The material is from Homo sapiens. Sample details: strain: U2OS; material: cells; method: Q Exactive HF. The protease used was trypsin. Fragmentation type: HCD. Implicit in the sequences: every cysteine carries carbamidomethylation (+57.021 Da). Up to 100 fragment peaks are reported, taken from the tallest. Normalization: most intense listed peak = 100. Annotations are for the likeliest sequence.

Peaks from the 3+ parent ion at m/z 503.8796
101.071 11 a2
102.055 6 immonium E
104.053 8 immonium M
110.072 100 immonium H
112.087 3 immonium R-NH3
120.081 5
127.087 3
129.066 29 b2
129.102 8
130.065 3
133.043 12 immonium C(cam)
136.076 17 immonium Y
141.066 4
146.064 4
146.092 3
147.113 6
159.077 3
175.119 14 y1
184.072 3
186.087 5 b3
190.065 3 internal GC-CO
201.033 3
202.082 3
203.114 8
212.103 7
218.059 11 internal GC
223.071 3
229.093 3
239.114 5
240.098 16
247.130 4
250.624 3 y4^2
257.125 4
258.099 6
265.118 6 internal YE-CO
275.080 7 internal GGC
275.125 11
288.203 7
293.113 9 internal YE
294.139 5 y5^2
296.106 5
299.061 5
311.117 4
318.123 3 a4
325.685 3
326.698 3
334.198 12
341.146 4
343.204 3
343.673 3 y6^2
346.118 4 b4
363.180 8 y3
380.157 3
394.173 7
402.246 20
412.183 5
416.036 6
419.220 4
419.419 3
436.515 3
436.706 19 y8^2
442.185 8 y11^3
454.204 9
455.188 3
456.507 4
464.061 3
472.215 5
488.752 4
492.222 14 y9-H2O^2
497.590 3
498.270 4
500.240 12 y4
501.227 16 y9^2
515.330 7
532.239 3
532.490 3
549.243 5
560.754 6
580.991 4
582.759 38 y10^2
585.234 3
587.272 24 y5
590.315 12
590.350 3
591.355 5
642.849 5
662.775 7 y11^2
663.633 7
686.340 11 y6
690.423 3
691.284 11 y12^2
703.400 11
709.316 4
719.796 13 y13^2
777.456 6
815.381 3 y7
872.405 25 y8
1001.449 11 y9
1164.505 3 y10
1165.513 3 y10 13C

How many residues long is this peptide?
The peptide has 14 residues.

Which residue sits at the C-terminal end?
Arginine, written R.

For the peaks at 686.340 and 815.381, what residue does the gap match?
The gap equals 129.041 and corresponds to glutamate (E), which has a residue mass of 129.043.

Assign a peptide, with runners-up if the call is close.
AGGCYEGEVSHGMR
Certainty: 99%
Could also be: nothing close